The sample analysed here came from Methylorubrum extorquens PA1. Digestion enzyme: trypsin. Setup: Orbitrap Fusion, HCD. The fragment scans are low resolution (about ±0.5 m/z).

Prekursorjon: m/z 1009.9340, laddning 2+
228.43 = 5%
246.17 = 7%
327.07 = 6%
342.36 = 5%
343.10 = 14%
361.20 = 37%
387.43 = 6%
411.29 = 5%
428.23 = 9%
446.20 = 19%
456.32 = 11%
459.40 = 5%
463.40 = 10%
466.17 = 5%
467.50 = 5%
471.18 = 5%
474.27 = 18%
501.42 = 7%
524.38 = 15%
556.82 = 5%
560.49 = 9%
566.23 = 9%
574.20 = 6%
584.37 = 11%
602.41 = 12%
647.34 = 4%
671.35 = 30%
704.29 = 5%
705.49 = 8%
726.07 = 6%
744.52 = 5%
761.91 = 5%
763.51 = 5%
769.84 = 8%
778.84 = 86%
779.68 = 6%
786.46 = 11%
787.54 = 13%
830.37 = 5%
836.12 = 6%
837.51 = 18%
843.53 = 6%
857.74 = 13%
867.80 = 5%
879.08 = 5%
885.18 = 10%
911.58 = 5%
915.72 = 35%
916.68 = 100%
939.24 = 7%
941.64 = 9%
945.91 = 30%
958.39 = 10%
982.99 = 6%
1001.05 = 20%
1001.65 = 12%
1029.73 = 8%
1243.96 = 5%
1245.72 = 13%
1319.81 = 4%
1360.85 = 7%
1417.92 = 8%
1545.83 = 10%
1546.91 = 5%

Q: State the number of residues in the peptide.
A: It has 20 residues.

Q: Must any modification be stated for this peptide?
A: Nope.

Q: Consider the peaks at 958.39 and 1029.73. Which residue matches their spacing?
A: For a gap of 71.34, the match is alanine (A), with residue mass 71.04.

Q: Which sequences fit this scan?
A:
#1 SGTDIGAGDSEATADFGYER, probability 99%

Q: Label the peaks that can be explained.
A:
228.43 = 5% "?"
246.17 = 7% "b3"
327.07 = 6% "?"
342.36 = 5% "?"
343.10 = 14% "b4-H2O"
361.20 = 37% "b4"
387.43 = 6% "?"
411.29 = 5% "?"
428.23 = 9% "?"
446.20 = 19% "a5"
456.32 = 11% "b5-H2O"
459.40 = 5% "?"
463.40 = 10% "?"
466.17 = 5% "?"
467.50 = 5% "y3"
471.18 = 5% "?"
474.27 = 18% "b5"
501.42 = 7% "?"
524.38 = 15% "y4"
556.82 = 5% "?"
560.49 = 9% "?"
566.23 = 9% "?"
574.20 = 6% "?"
584.37 = 11% "b7-H2O"
602.41 = 12% "b7"
647.34 = 4% "?"
671.35 = 30% "y5"
704.29 = 5% "?"
705.49 = 8% "?"
726.07 = 6% "?"
744.52 = 5% "?"
761.91 = 5% "?"
763.51 = 5% "?"
769.84 = 8% "?"
778.84 = 86% "?"
779.68 = 6% "?"
786.46 = 11% "y6"
787.54 = 13% "?"
830.37 = 5% "?"
836.12 = 6% "?"
837.51 = 18% "?"
843.53 = 6% "b10-H2O"
857.74 = 13% "y7"
867.80 = 5% "?"
879.08 = 5% "?"
885.18 = 10% "?"
911.58 = 5% "?"
915.72 = 35% "?"
916.68 = 100% "?"
939.24 = 7% "?"
941.64 = 9% "y8-NH3"
945.91 = 30% "?"
958.39 = 10% "y8"
982.99 = 6% "?"
1001.05 = 20% "prec-H2O 2+"
1001.65 = 12% "?"
1029.73 = 8% "y9"
1243.96 = 5% "?"
1245.72 = 13% "y11"
1319.81 = 4% "?"
1360.85 = 7% "y12"
1417.92 = 8% "y13"
1545.83 = 10% "y15"
1546.91 = 5% "y15 M+1"

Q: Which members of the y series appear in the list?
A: y3, y4, y5, y6, y7, y8, y9, y11, y12, y13 and y15.

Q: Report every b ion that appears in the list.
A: b3, b4, b5 and b7.

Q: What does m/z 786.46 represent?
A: m/z 786.46 represents y6, namely the last 6 residues (DFGYER), charge 1+.